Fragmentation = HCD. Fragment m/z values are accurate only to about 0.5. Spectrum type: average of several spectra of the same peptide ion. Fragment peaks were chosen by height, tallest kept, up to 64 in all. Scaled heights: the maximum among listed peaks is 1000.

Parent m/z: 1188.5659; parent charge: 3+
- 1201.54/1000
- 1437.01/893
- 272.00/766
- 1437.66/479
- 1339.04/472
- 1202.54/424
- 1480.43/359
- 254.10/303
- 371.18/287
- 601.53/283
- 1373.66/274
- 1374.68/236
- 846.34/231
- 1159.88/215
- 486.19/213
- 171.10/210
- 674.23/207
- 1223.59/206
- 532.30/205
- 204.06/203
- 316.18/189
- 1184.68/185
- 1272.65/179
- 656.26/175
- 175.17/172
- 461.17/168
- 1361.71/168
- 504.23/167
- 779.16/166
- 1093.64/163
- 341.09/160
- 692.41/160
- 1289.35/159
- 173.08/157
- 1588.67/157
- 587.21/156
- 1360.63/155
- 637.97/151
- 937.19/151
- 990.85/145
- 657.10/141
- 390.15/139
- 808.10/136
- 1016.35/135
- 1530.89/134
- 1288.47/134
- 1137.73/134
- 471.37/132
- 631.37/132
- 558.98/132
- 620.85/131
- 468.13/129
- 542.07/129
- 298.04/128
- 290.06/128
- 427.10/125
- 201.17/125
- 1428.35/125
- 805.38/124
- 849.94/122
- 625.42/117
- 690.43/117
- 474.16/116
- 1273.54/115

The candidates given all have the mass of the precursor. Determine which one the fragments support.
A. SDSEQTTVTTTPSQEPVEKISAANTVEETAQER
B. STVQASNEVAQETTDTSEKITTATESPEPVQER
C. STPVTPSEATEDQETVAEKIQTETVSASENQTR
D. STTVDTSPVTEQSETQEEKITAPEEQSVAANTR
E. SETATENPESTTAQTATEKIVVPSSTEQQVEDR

D, namely STTVDTSPVTEQSETQEEKITAPEEQSVAANTR.

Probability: 99%
Interpreted peaks: y_1 175.17; y_3 390.15; y_4 461.17; y_5 532.30; y_6 631.37; y_6++ 316.18; y_11 1201.54; y_11++ 601.53; y_12 1272.65; y_13 1373.66; y_15++ 808.10; y_17++ 937.19; y_22++ 1223.59; y_23++ 1288.47; y_24++ 1339.04; y_26++ 1437.01; y_27++ 1480.43; y_28++ 1530.89; y_29++ 1588.67; b_3 290.06; b_5 504.23; b_7 692.41; b_2-H2O 171.10; b_4-H2O 371.18; b_5-H2O 486.19; b_6-H2O 587.21; b_7-H2O 674.23; b_21-H2O++ 1137.73; b_16++ or y_8 846.34; y_21++ or y_32+++ 1159.88; y_11 iso1 1202.54; y_12 iso1 1273.54; y_13 iso1 1374.68